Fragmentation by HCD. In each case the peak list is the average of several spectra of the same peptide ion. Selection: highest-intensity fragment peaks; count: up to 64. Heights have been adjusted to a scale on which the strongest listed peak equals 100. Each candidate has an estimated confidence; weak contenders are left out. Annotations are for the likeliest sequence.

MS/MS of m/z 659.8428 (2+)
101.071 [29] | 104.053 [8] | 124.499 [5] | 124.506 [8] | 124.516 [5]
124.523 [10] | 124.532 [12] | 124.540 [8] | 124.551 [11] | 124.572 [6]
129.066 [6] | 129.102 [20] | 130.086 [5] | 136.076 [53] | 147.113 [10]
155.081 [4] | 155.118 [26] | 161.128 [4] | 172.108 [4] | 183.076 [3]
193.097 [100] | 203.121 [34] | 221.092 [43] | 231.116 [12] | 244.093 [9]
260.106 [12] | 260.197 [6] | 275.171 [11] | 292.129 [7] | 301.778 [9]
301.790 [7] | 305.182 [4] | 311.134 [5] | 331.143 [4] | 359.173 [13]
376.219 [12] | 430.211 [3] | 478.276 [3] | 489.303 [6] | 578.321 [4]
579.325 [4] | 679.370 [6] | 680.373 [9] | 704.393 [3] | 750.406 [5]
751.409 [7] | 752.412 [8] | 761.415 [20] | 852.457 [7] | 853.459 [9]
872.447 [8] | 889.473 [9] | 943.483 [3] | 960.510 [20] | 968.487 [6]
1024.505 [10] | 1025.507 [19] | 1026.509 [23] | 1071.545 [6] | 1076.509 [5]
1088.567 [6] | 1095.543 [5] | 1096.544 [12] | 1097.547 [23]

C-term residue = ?
The residue is lysine (K).

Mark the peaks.
a2 at 203.121, imm(Q) at 101.071, b10-H2O at 1026.509, y7 at 761.415, y9 at 960.510, b3 at 359.173, b2 at 231.116, y3 at 376.219, y2 at 275.171, y8 at 889.473, imm(M) at 104.053, y8-NH3 at 872.447, y10 at 1088.567, y10-NH3 at 1071.545, y4 at 489.303, MQA internal at 331.143, y1 at 161.128, b4 at 430.211, y6 at 704.393

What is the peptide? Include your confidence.
VMQAQGSQLTNK[Methyl] (confidence 99%)

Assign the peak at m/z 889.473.
m/z 889.473 is due to y8, that is, the last 8 residues (QGSQLTNK), charge 1+.